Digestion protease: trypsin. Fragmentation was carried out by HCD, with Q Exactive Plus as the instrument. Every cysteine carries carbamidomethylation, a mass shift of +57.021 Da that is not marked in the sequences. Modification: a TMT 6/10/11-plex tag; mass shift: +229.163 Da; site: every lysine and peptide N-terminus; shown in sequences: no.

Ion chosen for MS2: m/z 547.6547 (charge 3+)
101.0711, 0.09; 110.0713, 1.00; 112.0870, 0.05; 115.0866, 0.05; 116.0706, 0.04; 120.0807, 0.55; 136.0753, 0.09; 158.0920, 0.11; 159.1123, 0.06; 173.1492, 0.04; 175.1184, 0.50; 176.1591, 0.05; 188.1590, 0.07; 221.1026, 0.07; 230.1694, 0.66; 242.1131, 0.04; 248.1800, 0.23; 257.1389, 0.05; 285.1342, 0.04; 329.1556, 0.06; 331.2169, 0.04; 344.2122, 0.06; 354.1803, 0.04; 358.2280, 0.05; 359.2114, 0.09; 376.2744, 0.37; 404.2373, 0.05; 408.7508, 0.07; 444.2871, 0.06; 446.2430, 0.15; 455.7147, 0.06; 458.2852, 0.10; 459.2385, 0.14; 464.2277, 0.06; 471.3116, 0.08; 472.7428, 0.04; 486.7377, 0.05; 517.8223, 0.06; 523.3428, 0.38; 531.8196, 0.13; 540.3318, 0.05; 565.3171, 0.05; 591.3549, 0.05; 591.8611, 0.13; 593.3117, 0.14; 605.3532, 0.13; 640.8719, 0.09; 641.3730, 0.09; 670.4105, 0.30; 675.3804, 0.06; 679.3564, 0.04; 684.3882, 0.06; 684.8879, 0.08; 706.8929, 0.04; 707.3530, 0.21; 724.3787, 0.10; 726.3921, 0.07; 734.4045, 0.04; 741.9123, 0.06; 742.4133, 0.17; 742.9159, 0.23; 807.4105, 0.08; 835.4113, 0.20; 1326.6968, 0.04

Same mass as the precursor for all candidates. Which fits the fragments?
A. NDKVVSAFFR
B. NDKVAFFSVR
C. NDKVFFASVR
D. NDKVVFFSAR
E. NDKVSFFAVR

Chosen: C (NDKVFFASVR).

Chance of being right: 0.99
Assignments:
112.09,R-NH3 immonium
120.08,F immonium
158.09,y1-NH3
175.12,y1
230.17,whole tag
344.21,b1
408.75,b3(2+)
458.29,b4(2+)
459.24,b2
531.82,b5(2+)
591.86,y8(2+)
605.35,b6(2+)
640.87,b7(2+)
641.37,b7(2+)+i
675.38,b8-H2O(2+)
684.39,b8(2+)
684.89,b8(2+)+i
726.39,y6